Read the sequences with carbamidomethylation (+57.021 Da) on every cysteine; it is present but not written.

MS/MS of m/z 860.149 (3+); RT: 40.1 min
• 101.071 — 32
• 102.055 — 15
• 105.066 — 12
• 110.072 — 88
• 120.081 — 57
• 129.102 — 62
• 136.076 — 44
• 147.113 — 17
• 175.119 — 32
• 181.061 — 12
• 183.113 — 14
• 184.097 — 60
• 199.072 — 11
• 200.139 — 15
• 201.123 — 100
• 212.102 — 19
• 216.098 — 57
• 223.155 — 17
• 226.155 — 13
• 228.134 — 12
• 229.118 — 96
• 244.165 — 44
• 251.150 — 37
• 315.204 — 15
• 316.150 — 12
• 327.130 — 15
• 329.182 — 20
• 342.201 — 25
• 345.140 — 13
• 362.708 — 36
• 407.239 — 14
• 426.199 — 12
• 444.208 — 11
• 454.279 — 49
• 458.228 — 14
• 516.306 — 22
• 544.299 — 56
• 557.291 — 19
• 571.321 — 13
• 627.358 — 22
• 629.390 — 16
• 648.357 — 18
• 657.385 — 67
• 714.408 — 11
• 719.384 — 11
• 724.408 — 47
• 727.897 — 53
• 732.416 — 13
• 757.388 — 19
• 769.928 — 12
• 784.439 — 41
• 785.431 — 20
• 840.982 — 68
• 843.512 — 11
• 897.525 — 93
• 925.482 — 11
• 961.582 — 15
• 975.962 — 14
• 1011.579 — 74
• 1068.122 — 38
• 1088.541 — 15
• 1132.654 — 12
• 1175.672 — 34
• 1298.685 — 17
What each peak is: y1 = 175.119, y6 = 627.358, y7 = 724.408, y7^2 = 362.708, y9 = 925.482, y10 = 1088.541, y12 = 1298.685, y13^2 = 727.897, y14^2 = 784.439, y15^2 = 840.982, y16^2 = 897.525, y18^2 = 1068.122, y20^2 = 1175.672, b2 = 229.118, b3 = 316.150, b4 = 444.208, b5 = 557.291, b8 = 1011.579, y13-NH3^2 = 719.384, b4-H2O = 426.199, a2 = 201.123, int. LN-CO = 200.139, int. NP = 212.102, int. SQ = 216.098, int. LN = 228.134, int. ESQ-H2O = 327.130, int. SQL = 329.182, int. LK[+100.0160] = 342.201, int. ESQ = 345.140, Q immonium = 101.071, E immonium = 102.055, Y immonium = 136.076
Peptide call: VESQLK[+100.0160]ILIRPLYSNPPLNGAR (firm, 99%)
Modifications: succinylation on K6 | Bond coverage: 14 of 21 | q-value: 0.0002 | From protein: Aspartate aminotransferase, mitochondrial (Got2, P05202) | Stretches of unproven order: V1-E2, P11-L12, S14-N15, P17-A21

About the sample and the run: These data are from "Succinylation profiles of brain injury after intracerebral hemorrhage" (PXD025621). The origin of the sample is Mus musculus. The study asks how lysine succinylation of brain proteins changes after intracerebral hemorrhage in mice. Hemorrhage was induced by collagenase injection into the left striatum, with saline-injected sham controls. Brain tissue was taken 3 days later for label-free quantitative succinylproteomics, with three biological replicates per group. Experimental condition: strain: C57BL/6; material: brain tissue; treatment: sham (saline injection); time: 3 days after surgery; extract: succinyllysine-enriched peptides. The peptides result from digestion with trypsin. Instrument: Q Exactive HF (fragmentation by HCD).